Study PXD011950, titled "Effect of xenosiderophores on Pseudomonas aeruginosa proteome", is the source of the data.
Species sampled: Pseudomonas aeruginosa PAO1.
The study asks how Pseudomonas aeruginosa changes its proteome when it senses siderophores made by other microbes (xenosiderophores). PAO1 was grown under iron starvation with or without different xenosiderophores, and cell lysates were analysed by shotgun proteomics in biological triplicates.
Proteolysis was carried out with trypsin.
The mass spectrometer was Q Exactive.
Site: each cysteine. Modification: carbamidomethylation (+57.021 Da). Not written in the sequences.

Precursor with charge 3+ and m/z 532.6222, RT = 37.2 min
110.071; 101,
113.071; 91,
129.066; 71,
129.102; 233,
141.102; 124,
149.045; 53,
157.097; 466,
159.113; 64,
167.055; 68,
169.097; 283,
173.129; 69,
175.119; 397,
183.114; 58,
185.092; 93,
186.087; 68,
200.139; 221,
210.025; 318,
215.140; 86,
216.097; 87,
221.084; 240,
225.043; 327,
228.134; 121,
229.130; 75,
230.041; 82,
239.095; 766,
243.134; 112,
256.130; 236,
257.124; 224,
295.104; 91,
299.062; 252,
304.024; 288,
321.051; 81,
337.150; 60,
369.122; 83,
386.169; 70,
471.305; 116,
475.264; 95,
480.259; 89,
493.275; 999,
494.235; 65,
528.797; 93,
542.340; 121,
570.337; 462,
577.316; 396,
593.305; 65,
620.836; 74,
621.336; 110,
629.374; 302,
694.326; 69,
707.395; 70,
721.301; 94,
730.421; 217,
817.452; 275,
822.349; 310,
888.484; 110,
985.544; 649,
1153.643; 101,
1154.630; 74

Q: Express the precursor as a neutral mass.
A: In daltons, 1594.845, from (m/z − 1.00728) × 3.

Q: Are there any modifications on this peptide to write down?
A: No, nothing to report.

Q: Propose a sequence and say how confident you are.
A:
#1 VGAGASPAPASTSAAPKR [high]

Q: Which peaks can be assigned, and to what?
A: 129.066 -> internal GA, 129.102 -> a2, 141.102 -> internal PA-CO, 157.097 -> b2, 169.097 -> internal PA, 175.119 -> y1, 185.092 -> internal SP, 186.087 -> internal GAG, 200.139 -> a3, 216.097 -> internal GAS, 228.134 -> b3, 256.130 -> internal ASP, 257.124 -> internal GAGA, 471.305 -> y4, 493.275 -> y10++, 528.797 -> y11++, 542.340 -> y5, 577.316 -> y12++, 593.305 -> b8-H2O, 620.836 -> y13++, 621.336 -> y13++ 13C, 629.374 -> y6, 730.421 -> y7, 817.452 -> y8, 888.484 -> y9, 985.544 -> y10, 1153.643 -> y12

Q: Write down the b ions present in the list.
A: b2 and b3.

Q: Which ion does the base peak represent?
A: The peak at m/z 493.275 comes from y10++, that is, the last 10 residues (PASTSAAPKR), charge 2+.

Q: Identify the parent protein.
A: Protein-glutamate methylesterase/protein-glutamine glutaminase 1 (cheB1, O87125), residues 164 to 181.